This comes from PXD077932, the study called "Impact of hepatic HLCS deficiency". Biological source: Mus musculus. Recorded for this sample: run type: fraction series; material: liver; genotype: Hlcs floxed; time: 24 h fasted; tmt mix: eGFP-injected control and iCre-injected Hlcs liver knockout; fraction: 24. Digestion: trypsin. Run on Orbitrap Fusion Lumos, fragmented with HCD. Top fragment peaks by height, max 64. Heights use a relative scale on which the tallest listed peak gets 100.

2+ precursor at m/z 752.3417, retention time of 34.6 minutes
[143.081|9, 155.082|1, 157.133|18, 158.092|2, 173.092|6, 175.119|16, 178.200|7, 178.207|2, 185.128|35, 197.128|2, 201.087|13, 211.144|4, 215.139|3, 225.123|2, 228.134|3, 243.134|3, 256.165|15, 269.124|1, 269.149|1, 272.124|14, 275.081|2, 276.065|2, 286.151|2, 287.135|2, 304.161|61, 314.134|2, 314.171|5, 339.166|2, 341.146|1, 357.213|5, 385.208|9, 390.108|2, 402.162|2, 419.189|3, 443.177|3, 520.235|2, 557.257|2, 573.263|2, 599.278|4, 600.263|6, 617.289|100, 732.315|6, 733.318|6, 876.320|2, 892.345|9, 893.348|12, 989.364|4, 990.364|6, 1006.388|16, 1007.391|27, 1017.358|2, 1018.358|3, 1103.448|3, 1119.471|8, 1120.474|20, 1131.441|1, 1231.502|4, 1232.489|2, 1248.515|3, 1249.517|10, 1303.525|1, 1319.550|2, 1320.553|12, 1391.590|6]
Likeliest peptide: IAAELNC[Carbamidomethyl]DPTDER (confidence 99%)
Theoretical neutral mass: 1502.6671 Da
Mass error: +1.1 ppm
Bond coverage: 11 of 12
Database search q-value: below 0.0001
Fragment ions: internal AA 143.081 | a2 157.133 | y1-NH3 158.092 | internal AE-CO 173.092 | y1 175.119 | b2 185.128 | internal AE 201.087 | internal EL-CO 215.139 | internal EL-H2O 225.123 | internal LN 228.134 | internal EL 243.134 | b3 256.165 | internal AAE 272.124 | internal NC[Carbamidomethyl] 275.081 | internal C[Carbamidomethyl]D 276.065 | y2-H2O 286.151 | y2-NH3 287.135 | y2 304.161 | internal DPT 314.134 | internal AEL 314.171 | a4 357.213 | b4 385.208 | internal NC[Carbamidomethyl]D 390.108 | y3-NH3 402.162 | y3 419.189 | internal PTDE 443.177 | y4 520.235 | y5-H2O 599.278 | y5-NH3 600.263 | y5 617.289 | y6 732.315 | y7 892.345 | y8-NH3 989.364 | y8 1006.388 | y9 1119.471 | y10 1248.515 | y11 1319.550